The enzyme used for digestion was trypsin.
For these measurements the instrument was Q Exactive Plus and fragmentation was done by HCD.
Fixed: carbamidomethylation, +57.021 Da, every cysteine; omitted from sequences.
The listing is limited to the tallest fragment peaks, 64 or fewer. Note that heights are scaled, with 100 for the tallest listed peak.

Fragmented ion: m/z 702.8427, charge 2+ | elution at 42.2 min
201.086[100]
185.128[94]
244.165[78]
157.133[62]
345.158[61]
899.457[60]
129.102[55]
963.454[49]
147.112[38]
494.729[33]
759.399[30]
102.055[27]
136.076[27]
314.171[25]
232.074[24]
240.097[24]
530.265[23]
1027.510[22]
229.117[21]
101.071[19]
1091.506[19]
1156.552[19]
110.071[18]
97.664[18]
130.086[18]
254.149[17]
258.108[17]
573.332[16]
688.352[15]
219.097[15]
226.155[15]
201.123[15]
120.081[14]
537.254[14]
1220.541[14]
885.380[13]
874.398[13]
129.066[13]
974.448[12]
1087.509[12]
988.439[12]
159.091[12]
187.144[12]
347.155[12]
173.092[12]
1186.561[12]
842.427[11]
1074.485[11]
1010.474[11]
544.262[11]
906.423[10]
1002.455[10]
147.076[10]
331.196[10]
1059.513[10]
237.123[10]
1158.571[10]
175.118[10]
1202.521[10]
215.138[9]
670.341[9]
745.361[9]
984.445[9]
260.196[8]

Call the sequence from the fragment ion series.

The 2+ precursor ion, m/z 702.8427, has neutral mass 1403.671 Da.

The y ions, taken from the C-terminus, build up from water plus a proton (19.018):
y2 219.097: +200.079 = a mass that would fit A + E
y 573.332: +354.235 = an unread stretch
y 688.352: +115.020 = D
y 759.399: +71.047 = A
y 906.423: +147.024 = M(+15.99)
y 963.454: +57.031 = G
y 1091.506: +128.052 = Q
y 1220.541: +129.035 = E
Step from the final y ion to the whole peptide (MH+): 184.14 = a mass that would fit A + L/I

Starting from a proton (1.007), the b series reads from the N-terminus:
b2 185.128: +184.121 = a mass that would fit A + L/I
b3 314.171: +129.043 = E
b 988.439: +674.268 = an unread stretch
b 1087.509: +99.070 = V
The gap from the last b ion to the whole peptide (MH+, less water) is 299.16, which corresponds to a mass that would fit L/I + W

Given the precursor mass, the b ion at 988.439 and the y ion at 573.332 break bonds that are 156.09 apart: R
Given the precursor mass, the b ion at 1087.509 and the y ion at 219.097 break bonds that are 99.08 apart: V

Together the steps give [184.121]EQGM[Oxidation]ADRVV[200.079], with each open stretch written as its mass.

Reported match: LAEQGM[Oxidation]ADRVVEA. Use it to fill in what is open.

184.121: LA, 184.121 by calculation
200.079: EA, 200.080 by calculation
Peptide mass: 1403.671 Da (calculated).

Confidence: 0.99
Matched peaks: 101.071 imm. Q, 102.055 imm. E, 157.133 a2, 185.128 b2, 201.086 y2-H2O, 219.097 y2, 314.171 b3, 494.729 b9++, 537.254 y10-H2O++, 544.262 b10++, 573.332 y5, 670.341 y6-H2O, 688.352 y6, 759.399 y7, 842.427 y8-CH4SO, 899.457 y9-CH4SO, 906.423 y8, 963.454 y9, 988.439 b9, 1027.510 y10-CH4SO, 1074.485 y10-NH3, 1087.509 b10, 1091.506 y10, 1156.552 y11-CH4SO, 1220.541 y11